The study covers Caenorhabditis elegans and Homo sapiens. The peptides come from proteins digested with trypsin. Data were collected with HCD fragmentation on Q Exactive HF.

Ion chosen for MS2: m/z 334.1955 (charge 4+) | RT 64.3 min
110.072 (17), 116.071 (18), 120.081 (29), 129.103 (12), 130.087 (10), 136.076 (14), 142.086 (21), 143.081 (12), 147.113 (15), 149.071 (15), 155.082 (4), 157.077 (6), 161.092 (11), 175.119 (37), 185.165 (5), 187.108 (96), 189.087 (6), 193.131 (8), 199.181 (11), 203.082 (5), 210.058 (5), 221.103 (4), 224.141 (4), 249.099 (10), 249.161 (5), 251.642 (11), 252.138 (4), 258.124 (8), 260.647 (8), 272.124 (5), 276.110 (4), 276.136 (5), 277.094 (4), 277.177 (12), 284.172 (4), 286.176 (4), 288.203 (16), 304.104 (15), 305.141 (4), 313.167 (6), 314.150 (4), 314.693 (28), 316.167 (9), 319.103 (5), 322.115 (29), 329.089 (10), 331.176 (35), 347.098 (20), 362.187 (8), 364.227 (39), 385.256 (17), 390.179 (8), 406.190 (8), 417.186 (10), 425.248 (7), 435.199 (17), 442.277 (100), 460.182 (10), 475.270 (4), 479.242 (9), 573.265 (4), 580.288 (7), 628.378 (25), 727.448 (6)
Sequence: NEHLIVK(+58.01)GPIR [75%]
Observed mass: 1332.753 Da
Peak assignments:
175.119 → y1+
288.203 → y2+
385.256 → y3+
193.131 → y3++
442.277 → y4+
628.378 → y5+
314.693 → y5++
727.448 → y6+
364.227 → y6++
425.248 → y4-NH3+
110.072 → H immonium